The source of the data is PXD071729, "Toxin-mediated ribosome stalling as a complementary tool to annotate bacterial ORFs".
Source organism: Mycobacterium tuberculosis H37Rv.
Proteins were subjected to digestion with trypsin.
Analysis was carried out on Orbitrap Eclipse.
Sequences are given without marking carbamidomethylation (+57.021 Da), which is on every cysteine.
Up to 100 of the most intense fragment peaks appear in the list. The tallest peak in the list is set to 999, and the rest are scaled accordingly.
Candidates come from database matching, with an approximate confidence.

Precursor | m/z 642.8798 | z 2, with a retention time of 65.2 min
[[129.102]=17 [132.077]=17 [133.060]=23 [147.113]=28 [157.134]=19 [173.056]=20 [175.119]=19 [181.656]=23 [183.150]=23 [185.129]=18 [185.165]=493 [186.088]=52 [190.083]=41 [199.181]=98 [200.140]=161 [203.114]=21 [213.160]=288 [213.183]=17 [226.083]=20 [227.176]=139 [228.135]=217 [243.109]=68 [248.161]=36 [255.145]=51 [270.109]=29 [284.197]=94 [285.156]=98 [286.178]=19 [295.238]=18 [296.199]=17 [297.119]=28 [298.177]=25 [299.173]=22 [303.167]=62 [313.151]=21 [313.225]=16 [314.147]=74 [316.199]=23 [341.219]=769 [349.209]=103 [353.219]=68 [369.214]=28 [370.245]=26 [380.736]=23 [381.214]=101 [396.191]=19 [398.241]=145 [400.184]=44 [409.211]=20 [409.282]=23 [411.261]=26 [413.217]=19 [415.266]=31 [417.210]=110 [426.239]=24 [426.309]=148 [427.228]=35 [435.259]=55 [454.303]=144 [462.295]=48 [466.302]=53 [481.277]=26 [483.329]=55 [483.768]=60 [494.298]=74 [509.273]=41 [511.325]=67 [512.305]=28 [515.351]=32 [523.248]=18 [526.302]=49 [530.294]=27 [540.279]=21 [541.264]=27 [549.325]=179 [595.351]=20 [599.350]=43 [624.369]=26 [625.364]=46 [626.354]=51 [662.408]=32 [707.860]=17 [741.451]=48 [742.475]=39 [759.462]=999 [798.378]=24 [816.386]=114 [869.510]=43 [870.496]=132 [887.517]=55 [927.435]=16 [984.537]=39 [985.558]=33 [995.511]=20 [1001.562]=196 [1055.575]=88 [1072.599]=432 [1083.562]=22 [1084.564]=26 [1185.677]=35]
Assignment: VLANQPISLTTK, 0.99
Chemical formula: C57H101N15O18
Monoisotopic mass: 1283.7449 Da
Explained intensity: 53%
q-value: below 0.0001
Species: Mycobacterium tuberculosis
Stretches of unproven order: none
Ion assignments: 759.462 is y7; 185.165 is a2; 1072.599 is y10; 213.160 is b2; 1001.562 is y9; 549.325 is y5; 398.241 is b4; 870.496 is y8-NH3; 349.209 is y3; 381.214 is b4-NH3; 284.197 is b3; 1055.575 is y10-NH3; 314.147 is int(ANQ); 243.109 is int(NQ); 435.259 is y8-H2O²⁺; 887.517 is y8; 186.088 is int(AN); 526.302 is b5; 462.295 is y4; 741.451 is y7-H2O; 869.510 is y8-H2O; 509.273 is b5-NH3; 984.537 is y9-NH3; 248.161 is y2; 1185.677 is y11; 427.228 is int(LANQ); 662.408 is y6; 147.113 is y1; 411.261 is int(PISL); 370.245 is a4; 298.177 is int(PIS); 426.239 is int(QPIS); 299.173 is int(LAN); 157.134 is int(LA-CO); 185.129 is int(LA); 129.102 is y1-H2O